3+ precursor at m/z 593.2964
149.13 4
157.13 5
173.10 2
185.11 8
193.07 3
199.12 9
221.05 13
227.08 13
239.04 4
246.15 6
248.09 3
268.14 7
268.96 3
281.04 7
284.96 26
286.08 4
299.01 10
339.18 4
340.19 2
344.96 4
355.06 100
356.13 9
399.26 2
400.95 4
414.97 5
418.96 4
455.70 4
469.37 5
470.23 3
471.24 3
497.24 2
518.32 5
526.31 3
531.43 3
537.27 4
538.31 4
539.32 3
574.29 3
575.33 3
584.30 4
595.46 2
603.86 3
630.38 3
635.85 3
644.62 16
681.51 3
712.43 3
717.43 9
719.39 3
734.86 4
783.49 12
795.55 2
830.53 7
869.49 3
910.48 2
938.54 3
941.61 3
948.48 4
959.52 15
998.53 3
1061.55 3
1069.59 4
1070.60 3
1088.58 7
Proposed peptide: LVPFDHAESTYGLYR(+10.01) (very high)
Modified residues: a heavy SILAC label on R15
Mass error: -2.1 ppm
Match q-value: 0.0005
Protein: 6-phosphogluconolactonase (PGLS, O95336)
Protein's organism: Homo sapiens
Observed mass: 1776.867 Da
Labelled peaks: y1 = 185.11 | y4 = 518.32 | y7 = 869.49 | y8 = 998.53 | y9 = 1069.59 | y10(2+) = 603.86 | y12(2+) = 734.86 | y13(2+) = 783.49 | b6(2+) = 355.06 | y9 13C = 1070.60

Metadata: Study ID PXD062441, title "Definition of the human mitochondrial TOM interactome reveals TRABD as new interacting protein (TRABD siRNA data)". The biological material was derived from Homo sapiens. Recorded for this sample: strain: HEK293 Flp-In T-REx; material: whole cell lysate; medium: SILAC DMEM high glucose with 10% dialyzed FBS; time: 72 h after siRNA transfection; silac mix: TRABD siRNA versus non-targeting siRNA. For digestion, trypsin was used. Mass spectrometer Orbitrap Ascend, fragmentation HCD. Expect fragment mass errors of up to 0.5 m/z.